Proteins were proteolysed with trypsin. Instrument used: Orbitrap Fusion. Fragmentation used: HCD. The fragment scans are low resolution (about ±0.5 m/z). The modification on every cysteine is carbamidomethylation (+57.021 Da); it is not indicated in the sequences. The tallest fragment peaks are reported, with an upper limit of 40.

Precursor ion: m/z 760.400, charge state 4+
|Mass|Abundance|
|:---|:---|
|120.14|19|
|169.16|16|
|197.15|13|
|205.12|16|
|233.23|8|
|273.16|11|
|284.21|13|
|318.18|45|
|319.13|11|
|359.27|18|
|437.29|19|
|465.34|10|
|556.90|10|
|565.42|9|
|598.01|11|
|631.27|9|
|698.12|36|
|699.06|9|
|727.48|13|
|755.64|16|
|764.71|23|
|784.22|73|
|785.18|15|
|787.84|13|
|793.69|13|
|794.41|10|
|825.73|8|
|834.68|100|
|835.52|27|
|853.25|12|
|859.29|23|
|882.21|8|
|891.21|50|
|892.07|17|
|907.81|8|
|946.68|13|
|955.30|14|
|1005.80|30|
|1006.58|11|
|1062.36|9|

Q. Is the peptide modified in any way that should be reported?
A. No modification to report.

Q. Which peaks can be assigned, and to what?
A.
y3 359.27
y6 727.48
y10++ 598.01
y12++ 698.12
y13++ 755.64
y14++ 784.22
y15++ 834.68
y15+++ 556.90
y16++ 891.21
y17++ 955.30
y18++ 1005.80
y19++ 1062.36
y21+++ 764.71
y22+++ 793.69
y25+++ 907.81
b2 205.12
b3 318.18
b4 465.34
y16-H2O++ 882.21
a4 437.29
imm F 120.14

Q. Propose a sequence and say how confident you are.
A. FGLFPVSPALTQLTGDTVNTHDRPDALR, probability 0.99

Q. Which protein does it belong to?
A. Catalase (NS258_12960, A0A147J6H7, Sphingomonas sanguinis), residues 227 to 254; it is shared, with other genes numbering 2.

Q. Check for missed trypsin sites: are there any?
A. None.

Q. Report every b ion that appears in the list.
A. b2, b3 and b4.